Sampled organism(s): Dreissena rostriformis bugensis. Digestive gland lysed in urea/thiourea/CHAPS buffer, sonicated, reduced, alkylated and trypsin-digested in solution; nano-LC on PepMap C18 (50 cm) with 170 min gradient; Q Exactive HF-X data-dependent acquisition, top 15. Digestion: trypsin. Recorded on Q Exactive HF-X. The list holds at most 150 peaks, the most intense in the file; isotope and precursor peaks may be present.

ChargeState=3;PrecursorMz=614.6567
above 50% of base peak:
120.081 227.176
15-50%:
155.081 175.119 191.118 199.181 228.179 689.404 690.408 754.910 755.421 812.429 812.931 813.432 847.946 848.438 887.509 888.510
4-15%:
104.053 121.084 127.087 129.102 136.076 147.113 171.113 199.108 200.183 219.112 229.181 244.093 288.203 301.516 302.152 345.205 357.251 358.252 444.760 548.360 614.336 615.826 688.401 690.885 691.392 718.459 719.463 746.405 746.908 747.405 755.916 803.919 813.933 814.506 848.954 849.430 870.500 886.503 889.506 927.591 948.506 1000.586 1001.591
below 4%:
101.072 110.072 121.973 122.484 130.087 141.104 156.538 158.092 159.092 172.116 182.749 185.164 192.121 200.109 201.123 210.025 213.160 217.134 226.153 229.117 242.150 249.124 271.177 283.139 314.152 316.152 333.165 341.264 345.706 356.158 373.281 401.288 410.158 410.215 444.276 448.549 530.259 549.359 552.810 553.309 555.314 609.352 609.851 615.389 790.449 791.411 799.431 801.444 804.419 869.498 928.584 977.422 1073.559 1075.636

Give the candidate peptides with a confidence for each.
1. FADQYLRDDGIFLLR (prob. 0.99)

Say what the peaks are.
y1 +R 175.12; y2 +L 288.20; y3 +L 401.29; y4 +F 548.36; y6 +GI 718.46; y8 +DD 948.51; y9 2+ +R 552.81; y10 2+ +L 609.35; y11 2+ +Y 690.89; y12 2+ +Q 754.91; y13 2+ +D 812.43; y14 2+ +A 847.95; b2 +FA 219.11; y1-NH3 158.09; y2-NH3 271.18; y12-NH3 2+ 746.41; y13-NH3 2+ 803.92; a2 191.12; imm Q 101.07; imm F 120.08; imm Y 136.08; imm F isotope 121.08; a2 isotope 192.12; y4 isotope 549.36; y9 2+ isotope 553.31; y10 2+ isotope 609.85; y11 2+ isotope 691.39; y6 isotope 719.46; y12-NH3 2+ isotope 746.91; y12-NH3 2+ 2nd isotope 747.41; y13-NH3 2+ isotope 804.42; y13 2+ isotope 812.93; y13 2+ 2nd isotope 813.43; y13 2+ 3rd isotope 813.93

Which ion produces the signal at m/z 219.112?
Identity of m/z 219.112: b2 - the first 2 residues (FA), charge 1+.

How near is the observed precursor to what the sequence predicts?
Using the theoretical m/z of 614.6563, one obtains an error of +0.6 ppm.

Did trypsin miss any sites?
1 left uncut: after R7.